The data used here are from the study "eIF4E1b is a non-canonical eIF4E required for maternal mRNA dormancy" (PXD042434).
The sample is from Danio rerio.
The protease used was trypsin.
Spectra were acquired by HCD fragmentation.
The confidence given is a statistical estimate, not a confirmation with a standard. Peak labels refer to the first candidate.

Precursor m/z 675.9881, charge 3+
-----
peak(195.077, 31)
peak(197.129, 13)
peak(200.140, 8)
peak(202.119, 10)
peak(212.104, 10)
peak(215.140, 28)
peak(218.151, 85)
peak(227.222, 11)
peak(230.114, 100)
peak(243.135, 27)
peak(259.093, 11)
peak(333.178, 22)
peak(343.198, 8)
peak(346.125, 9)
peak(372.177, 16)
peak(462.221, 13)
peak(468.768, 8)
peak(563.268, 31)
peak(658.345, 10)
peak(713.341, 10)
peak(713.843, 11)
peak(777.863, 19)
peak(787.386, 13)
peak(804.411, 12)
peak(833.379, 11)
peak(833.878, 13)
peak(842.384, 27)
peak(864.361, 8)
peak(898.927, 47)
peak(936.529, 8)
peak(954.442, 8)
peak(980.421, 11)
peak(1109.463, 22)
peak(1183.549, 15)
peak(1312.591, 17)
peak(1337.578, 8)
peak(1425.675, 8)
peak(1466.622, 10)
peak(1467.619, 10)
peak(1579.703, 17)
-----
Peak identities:
197.13  int LT-H2O
200.14  y(2)-H2O
202.12  a(2)
212.10  b(2)-H2O
215.14  int LT
218.15  y(2)
230.11  b(2)
243.14  int LE
259.09  int EE
333.18  y(3)
343.20  b(3)
346.13  int TED
372.18  int LEE
462.22  y(4)
563.27  y(5)
658.35  y(6)-H2O
713.34  y(12)²⁺
713.84  y(12)²⁺+i
777.86  y(13)²⁺
787.39  y(7)-NH3
804.41  y(7)
833.38  y(14)-H2O²⁺
833.88  y(14)-NH3²⁺
842.38  y(14)²⁺
898.93  y(15)²⁺
954.44  y(16)-NH3²⁺
980.42  b(8)
1109.46  b(9)
1183.55  y(10)
1312.59  y(11)
1425.68  y(12)
Likeliest peptide: TQLEELEDELQLTEDAK, carrying a sodium ion in place of a proton (+21.982 Da) at an undetermined site
Chance of being right: 0.90
Protein: Myosin-9a isoform X1 (myh9a, A0A8M2BD16)
Protein positions: 1543-1559
Taxon: Danio rerio